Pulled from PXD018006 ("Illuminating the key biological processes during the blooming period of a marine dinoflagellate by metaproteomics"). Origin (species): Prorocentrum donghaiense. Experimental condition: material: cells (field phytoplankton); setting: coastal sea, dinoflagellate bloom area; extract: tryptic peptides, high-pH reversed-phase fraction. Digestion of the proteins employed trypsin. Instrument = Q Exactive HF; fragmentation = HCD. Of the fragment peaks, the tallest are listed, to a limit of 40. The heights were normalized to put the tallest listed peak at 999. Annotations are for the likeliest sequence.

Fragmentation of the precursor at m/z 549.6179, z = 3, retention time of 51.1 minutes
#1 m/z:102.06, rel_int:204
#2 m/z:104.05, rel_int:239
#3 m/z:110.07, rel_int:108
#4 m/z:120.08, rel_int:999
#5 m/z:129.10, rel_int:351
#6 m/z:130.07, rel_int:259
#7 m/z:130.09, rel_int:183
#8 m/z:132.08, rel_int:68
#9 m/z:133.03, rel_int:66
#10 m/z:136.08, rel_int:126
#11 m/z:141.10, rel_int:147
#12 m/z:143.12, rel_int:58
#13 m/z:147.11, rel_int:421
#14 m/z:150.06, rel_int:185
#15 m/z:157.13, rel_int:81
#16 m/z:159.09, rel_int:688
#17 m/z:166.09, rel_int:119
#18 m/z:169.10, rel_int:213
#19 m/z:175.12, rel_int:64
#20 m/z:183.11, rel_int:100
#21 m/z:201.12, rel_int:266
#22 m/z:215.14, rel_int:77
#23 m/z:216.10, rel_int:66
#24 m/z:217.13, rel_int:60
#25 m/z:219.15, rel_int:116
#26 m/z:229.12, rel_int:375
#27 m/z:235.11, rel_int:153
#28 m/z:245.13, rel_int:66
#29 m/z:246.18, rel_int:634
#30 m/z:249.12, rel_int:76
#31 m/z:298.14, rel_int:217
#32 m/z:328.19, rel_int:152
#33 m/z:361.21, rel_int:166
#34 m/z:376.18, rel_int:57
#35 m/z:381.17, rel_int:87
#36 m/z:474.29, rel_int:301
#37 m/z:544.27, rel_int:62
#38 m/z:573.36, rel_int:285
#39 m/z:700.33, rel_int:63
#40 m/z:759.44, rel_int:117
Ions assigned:
| m/z | ion |
|---|---|
| 102.06 | immonium E |
| 120.08 | immonium F |
| 129.10 | y1-H2O+ |
| 130.09 | y1-NH3+ |
| 141.10 | PA-CO internal |
| 147.11 | y1+ |
| 159.09 | immonium W |
| 169.10 | PA internal |
| 201.12 | a2+ |
| 216.10 | TN internal |
| 217.13 | FP-CO internal |
| 229.12 | b2+ |
| 245.13 | FP internal |
| 246.18 | y2+ |
| 298.14 | PAE internal |
| 328.19 | VLD internal |
| 361.21 | y3+ |
| 376.18 | b3+ |
| 474.29 | y4+ |
| 544.27 | b5+ |
| 573.36 | y5+ |
| 759.44 | y6+ |
Interpretation: IDFPAETNWVLDVK
How sure: very high, 99%
Molecular formula: C77H115N17O23
Theoretical neutral mass: 1645.8352 Da
Error: -2.0 ppm
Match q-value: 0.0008
Protein: Uncharacterized protein (PCOR1329_LOCUS71577, A0ABN9X1M5)